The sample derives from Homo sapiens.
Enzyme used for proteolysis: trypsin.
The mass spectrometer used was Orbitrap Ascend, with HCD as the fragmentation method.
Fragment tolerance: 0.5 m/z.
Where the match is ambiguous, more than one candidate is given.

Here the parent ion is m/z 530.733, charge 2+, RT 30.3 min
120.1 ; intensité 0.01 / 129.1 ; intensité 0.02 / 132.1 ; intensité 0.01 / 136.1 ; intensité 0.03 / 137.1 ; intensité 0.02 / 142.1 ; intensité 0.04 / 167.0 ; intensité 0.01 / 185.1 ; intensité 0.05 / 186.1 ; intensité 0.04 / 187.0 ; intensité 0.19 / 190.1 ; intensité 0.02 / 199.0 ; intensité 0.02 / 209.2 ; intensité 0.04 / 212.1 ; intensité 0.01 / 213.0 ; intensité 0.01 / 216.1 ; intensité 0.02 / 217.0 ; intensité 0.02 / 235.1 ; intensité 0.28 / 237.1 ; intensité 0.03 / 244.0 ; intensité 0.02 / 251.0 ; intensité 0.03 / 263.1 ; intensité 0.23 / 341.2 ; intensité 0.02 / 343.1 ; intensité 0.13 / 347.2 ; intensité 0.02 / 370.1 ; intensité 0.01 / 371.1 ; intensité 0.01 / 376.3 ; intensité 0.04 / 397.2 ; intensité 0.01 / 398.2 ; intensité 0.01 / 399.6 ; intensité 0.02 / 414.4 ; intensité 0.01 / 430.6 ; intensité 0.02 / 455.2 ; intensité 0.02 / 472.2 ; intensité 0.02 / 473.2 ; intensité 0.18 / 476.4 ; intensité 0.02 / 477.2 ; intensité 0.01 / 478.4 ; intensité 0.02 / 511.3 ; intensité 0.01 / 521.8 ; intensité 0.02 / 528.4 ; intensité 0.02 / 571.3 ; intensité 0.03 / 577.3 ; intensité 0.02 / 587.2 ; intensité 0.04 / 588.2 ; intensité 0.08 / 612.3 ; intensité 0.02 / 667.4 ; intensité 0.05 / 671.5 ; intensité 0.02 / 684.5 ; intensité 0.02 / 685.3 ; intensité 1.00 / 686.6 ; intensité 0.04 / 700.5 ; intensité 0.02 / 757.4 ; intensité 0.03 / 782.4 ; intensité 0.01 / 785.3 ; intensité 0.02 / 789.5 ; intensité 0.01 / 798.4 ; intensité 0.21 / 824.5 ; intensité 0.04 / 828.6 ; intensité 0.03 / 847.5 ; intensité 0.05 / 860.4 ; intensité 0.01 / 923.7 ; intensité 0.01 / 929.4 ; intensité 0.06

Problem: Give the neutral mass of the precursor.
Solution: M = (m/z − 1.00728) × 2 = 1059.451 Da.

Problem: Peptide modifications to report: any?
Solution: Yes, it is modified: carbamidomethylation on C6 and a heavy SILAC label on R8.

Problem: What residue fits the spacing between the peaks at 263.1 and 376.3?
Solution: Subtraction gives 113.2, which matches the residue mass of leucine or isoleucine (L/I) (113.1).

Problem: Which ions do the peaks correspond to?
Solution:
185.1  y1 +R[Label:13C(6)15N(4)]
685.3  y5
343.1  y5++
798.4  y6 +I
929.4  y7 +M
263.1  b2 +MM
376.3  b3 +I
667.4  y5-H2O
235.1  a2
473.2  y3 or b4
588.2  y4 or b5

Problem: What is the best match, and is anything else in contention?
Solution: MMIPDC[Carbamidomethyl]QR[Label:13C(6)15N(4)] [high]

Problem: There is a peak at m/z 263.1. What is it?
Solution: What appears at m/z 263.1 is b2, namely the first 2 residues (MM), charge 1+.